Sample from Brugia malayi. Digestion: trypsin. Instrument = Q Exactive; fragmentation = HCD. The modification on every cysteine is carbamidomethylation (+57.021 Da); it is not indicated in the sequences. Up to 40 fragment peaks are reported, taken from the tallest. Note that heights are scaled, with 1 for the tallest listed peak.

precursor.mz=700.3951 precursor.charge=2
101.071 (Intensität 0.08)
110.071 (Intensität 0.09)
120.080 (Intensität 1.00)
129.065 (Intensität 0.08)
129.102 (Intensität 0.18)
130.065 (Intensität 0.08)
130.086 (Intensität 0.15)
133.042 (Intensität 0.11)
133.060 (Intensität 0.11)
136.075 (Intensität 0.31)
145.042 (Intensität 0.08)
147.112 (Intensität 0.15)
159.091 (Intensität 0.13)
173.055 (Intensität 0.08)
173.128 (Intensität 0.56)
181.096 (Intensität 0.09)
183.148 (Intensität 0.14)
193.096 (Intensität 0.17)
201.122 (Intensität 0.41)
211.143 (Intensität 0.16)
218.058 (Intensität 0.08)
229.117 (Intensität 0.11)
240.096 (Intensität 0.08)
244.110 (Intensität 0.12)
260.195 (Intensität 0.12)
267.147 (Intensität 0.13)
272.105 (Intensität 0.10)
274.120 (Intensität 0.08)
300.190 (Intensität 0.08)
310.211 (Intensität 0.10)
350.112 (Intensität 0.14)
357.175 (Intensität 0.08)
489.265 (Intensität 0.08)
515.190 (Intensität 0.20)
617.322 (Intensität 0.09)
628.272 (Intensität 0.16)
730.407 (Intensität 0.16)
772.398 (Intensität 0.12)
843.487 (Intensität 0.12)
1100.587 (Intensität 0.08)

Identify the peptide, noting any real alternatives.
SLVEQLIQNDLK
Confidence: 99%

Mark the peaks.
101.071 is imm Q; 129.102 is y1-18; 130.086 is y1-17; 147.112 is y1; 173.128 is a2; 201.122 is b2; 260.195 is y2; 300.190 is b3; 357.175 is int VEQ; 489.265 is y4; 617.322 is y5; 730.407 is y6; 843.487 is y7; 1100.587 is y9

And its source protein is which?
Bm8388 (Bm8388, A0A0H5S0N3), residues 371 to 382.